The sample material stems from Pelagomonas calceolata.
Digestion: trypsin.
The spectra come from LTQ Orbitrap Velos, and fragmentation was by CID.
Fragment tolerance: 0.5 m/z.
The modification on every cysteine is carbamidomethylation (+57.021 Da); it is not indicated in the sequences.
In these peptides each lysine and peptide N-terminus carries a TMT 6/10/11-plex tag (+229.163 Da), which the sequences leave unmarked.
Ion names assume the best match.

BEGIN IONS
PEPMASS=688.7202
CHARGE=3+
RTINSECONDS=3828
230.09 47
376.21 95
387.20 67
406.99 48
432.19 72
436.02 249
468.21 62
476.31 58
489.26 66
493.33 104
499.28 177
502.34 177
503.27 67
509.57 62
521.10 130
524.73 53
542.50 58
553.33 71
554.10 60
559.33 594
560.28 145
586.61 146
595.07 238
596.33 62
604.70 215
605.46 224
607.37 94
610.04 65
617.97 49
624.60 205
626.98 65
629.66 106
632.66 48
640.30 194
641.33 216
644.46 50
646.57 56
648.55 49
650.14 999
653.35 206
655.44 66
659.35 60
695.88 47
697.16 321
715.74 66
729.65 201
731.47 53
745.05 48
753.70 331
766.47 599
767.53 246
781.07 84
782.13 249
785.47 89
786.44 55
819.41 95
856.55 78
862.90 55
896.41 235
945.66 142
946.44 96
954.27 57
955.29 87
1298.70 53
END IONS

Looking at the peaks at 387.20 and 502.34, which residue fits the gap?
Peak-to-peak difference 115.14; matches aspartate (D), residue mass 115.03.

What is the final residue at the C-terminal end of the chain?
Arginine (R).

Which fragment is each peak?
y3 +IVR at 387.20, y4 +D at 502.34, y5 +G at 559.33, y7 +LL at 785.47, y8 +A at 856.55, y12 at 1298.70, y12^2 at 650.14, b3 +APT at 499.28, b4 +P at 596.33, b5 +G at 653.35, b6 +L at 766.47, b9^2 +PAN at 524.73, b10^2 +C at 604.70, b11^2 +A at 640.30, b12^2 +L at 697.16, b13^2 +L at 753.70, b14^2 +G at 782.13, b16^2 +DI at 896.41, b17^2 +V at 945.66, y6-NH3 at 655.44, y12-NH3^2 or y12-H2O^2 at 641.33, y4 isotope at 503.27, y5 isotope at 560.28, y7 isotope at 786.44

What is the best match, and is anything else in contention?
APTPGLPANCALLGDIVR
Confidence: 99%
Other candidates: nothing close